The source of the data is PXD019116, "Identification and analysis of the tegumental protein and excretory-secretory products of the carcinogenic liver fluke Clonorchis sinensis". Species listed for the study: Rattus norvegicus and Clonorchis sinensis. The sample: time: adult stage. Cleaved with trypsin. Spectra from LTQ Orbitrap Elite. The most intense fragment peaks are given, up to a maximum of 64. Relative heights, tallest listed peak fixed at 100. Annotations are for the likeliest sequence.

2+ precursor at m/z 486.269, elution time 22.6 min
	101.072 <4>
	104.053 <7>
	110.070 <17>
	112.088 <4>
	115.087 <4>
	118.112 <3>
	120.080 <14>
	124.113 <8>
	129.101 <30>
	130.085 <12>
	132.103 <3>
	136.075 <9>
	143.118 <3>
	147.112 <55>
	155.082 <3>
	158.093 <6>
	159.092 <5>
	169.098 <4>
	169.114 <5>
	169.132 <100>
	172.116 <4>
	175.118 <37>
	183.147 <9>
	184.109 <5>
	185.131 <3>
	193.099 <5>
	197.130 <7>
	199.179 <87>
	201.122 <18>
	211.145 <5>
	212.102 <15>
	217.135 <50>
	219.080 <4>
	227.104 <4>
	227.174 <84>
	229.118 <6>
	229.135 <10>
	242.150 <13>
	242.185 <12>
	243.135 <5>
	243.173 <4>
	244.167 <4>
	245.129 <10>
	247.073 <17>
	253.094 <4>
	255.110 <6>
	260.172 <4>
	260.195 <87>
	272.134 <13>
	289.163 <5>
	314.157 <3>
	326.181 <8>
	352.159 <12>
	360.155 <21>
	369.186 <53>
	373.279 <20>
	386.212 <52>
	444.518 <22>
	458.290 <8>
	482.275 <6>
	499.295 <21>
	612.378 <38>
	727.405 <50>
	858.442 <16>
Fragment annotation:
175.118	y(1) +R
289.163	y(2) +N
386.212	y(3) +P
499.295	y(4) +L
612.378	y(5) +L
727.405	y(6) +D
858.442	y(7) +M
245.129	b(2) +LM
360.155	b(3) +D
158.093	y(1)-NH3
272.134	y(2)-NH3
369.186	y(3)-NH3
217.135	a(2)
104.053	M immonium
Possible identities:
  LMDLLPNR (confidence 99%)
Formula: C42H74N12O12S | Monoisotopic mass: 970.5270 Da | Intensity explained: 33% | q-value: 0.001 | Stretches of unproven order: none